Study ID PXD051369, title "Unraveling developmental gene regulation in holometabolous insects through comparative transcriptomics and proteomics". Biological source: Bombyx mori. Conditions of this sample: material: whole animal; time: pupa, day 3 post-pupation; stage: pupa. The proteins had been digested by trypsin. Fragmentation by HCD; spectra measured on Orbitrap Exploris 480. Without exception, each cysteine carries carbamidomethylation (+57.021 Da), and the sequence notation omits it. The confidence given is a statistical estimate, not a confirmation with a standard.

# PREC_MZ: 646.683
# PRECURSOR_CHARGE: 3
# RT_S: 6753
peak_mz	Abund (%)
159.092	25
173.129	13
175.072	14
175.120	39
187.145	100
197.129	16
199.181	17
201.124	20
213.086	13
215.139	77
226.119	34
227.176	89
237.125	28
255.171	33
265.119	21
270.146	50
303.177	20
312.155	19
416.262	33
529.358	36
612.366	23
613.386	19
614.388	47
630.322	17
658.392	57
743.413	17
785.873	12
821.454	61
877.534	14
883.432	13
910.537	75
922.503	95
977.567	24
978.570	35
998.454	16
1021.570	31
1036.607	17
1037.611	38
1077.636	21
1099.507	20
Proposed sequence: SSPQFGVTLVTYEILQR (near certain)
Modified residues: none | Elemental formula: C88H140N22O27 | Matched intensity: 27% | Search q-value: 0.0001 | Observed mass: 1937.027 Da | Stretches of unproven order: P3-L9, E13-I14
Peaks accounted for:
175.120 y1
303.177 y2
416.262 y3
658.392 y5
821.454 y6
922.503 y7
1021.570 y8
175.072 b2
630.322 int(PQFGVT)